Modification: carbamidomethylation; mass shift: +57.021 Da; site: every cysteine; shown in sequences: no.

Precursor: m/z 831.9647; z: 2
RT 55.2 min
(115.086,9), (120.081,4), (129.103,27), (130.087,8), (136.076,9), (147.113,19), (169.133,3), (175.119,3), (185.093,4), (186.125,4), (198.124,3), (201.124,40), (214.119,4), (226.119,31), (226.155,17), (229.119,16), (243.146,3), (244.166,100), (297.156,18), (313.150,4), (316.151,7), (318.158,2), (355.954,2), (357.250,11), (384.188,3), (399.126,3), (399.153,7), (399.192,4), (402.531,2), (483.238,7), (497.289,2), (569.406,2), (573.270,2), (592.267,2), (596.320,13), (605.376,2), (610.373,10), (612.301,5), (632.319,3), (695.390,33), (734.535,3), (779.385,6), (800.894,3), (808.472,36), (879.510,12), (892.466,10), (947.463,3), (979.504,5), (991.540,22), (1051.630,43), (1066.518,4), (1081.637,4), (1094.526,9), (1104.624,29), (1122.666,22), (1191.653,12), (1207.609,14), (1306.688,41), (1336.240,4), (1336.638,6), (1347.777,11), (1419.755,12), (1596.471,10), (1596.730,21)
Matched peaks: {"y1 +K": 147.11, "y2 +P": 244.17, "y3 +I": 357.25, "y5 +LV": 569.41, "y9": 1051.63, "y10 +A": 1122.67, "y12 +PQ": 1347.78, "b2 +DI": 229.12, "b3 +S": 316.15, "b6 +PQA": 612.30, "b9 +PTH": 947.46, "b10 +F": 1094.53, "b11 +L": 1207.61, "b12 +V": 1306.69, "b13 +I": 1419.76, "y1-H2O": 129.10, "y1-NH3": 130.09, "y2-H2O": 226.16, "a2": 201.12, "int(SP)": 185.09, "int(PQ-CO)": 198.12, "int(PQ)": 226.12, "int(PQA)": 297.16, "int(SPQ)": 313.15, "int(SPQA)": 384.19, "int(PTHF)": 483.24, "int(HFLV)": 497.29, "int(PTHFL)": 596.32, "int(PQAPTH)": 632.32, "int(PTHFLV)": 695.39, "imm F": 120.08}
Suggested sequence: DISPQAPTHFLVIPK, secure
Modified residues: none; Monoisotopic mass: 1661.9141 Da; Mass error: +0.5 ppm; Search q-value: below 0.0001; From protein: Putative histidine triad (Hit) protein (A0A3Q0KFK0); Organism: Schistosoma mansoni; Observed mass: 1661.915 Da; Residues the ladder does not order: D1-I2, P4-Q5, P7-H9

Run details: Sample: Schistosoma mansoni. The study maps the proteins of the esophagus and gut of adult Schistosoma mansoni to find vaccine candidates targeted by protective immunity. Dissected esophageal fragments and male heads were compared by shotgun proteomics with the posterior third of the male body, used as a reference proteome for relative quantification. Conditions of this sample: material: esophageal fragment; time: adult, 45 days after mouse infection. Proteolytic enzyme: trypsin.